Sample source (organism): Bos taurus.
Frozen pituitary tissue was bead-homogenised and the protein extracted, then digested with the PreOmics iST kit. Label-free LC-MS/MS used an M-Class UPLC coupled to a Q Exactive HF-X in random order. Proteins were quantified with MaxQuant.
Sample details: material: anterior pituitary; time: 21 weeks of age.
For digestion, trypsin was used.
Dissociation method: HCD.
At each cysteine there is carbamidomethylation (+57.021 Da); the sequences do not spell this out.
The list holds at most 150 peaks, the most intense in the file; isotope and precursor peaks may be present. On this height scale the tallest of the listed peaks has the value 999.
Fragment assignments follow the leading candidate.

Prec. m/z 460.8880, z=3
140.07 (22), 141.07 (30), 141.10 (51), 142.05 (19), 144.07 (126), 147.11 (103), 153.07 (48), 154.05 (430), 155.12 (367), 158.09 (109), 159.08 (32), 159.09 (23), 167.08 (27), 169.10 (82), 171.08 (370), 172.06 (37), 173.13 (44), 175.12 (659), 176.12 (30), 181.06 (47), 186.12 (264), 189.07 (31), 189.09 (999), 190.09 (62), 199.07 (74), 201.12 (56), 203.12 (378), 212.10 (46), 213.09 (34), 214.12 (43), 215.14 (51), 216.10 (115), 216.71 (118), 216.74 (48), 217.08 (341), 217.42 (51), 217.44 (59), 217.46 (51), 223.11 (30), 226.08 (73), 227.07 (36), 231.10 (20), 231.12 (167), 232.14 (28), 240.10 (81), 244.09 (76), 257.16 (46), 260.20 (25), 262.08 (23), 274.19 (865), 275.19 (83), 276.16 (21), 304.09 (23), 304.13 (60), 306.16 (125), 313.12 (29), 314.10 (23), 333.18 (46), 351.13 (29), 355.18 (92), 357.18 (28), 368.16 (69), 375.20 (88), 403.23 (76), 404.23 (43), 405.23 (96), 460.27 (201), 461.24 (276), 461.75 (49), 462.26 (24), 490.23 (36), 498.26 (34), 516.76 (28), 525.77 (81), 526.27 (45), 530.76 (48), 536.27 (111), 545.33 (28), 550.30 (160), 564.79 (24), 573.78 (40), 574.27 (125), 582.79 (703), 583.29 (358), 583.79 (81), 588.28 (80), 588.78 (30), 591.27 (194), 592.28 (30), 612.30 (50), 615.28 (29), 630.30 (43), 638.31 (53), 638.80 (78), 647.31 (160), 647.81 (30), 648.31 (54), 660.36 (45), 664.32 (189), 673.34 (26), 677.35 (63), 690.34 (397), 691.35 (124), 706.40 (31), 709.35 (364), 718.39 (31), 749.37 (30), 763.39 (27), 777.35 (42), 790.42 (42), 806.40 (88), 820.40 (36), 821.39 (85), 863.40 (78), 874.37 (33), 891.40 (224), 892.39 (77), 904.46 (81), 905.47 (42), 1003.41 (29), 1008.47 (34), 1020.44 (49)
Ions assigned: 158.09: y1-NH3 | 175.12: y1 | 176.12: y1 isotope | 189.09: a2 | 190.09: a2 isotope | 199.07: b2-H2O | 216.10: int. NT | 217.08: b2 | 226.08: int. EN-H2O | 244.09: int. EN | 257.16: y2-NH3 | 274.19: y2 | 275.19: y2 isotope | 313.12: b3-H2O | 314.10: b3-NH3 | 403.23: y3 | 404.23: y3 isotope | 516.76: y8-H2O^2 | 525.77: y8^2 | 526.27: y8^2 isotope | 550.30: y4 | 573.78: y9-H2O^2 | 574.27: y9-NH3^2 | 582.79: y9^2 | 583.29: y9^2 isotope | 583.79: y9^2 2nd isotope | 638.31: y10-H2O^2 | 638.80: y10-NH3^2 | 647.31: y10^2 | 647.81: y10^2 isotope | 706.40: y5 | 790.42: y6-NH3 | 904.46: y7-NH3 | 905.47: y7-NH3 isotope
Peptide: SENENTRFEVR (0.99)
Calculated mass: 1379.6430 Da
Error: -0.6 ppm
Bonds covered: 8 of 10
Source protein: Secretogranin-1 (CHGB, P23389)
Residues: 74-84
Species: Bos taurus
Precursor neutral mass: 1379.642 Da
Order taken from the database: E4-T6